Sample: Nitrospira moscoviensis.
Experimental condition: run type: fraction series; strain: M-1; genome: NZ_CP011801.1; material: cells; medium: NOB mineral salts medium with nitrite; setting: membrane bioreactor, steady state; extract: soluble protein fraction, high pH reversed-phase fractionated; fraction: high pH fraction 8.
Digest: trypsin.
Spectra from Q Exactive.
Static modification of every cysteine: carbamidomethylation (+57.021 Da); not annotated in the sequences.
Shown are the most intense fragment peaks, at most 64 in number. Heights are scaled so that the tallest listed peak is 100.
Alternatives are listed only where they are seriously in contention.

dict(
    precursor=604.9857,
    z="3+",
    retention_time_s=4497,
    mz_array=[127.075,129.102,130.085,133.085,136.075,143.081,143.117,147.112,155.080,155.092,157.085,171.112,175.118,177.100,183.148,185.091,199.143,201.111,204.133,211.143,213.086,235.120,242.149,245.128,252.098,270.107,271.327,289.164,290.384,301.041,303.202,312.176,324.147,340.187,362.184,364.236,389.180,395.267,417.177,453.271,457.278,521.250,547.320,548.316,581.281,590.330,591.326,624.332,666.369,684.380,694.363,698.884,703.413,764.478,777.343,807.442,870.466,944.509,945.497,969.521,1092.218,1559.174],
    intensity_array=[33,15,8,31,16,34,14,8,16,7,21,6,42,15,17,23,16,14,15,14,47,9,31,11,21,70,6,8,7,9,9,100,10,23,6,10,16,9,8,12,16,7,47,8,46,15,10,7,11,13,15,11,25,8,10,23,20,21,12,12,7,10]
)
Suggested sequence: DPGFPIELHLIPGDHR
Confidence: 0.90
Formula: C83H125N23O23
Explained intensity: 46%
Backbone bonds with an ion: 9 of 15
Protein match: Serine aminopeptidase S33 domain-containing protein (NITMOv2_4849, A0A0K2GKR5)
Protein positions: 218-233
Neutral mass: 1811.935 Da
Order not shown by the fragments: D1-P2, P5-L8, P12-D14
Peak labels: 175.118 [y1]; 185.091 [a2]; 213.086 [b2]; 252.098 [b3-H2O]; 270.107 [b3]; 312.176 [y2]; 340.187 [internal PIE]; 364.236 [internal LHL]; 389.180 [a4]; 417.177 [b4]; 453.271 [internal PIEL]; 581.281 [y5]; 590.330 [internal PIELH]; 694.363 [y6]; 698.884 [y12++]; 703.413 [internal PIELHL]; 807.442 [y7]; 944.509 [y8]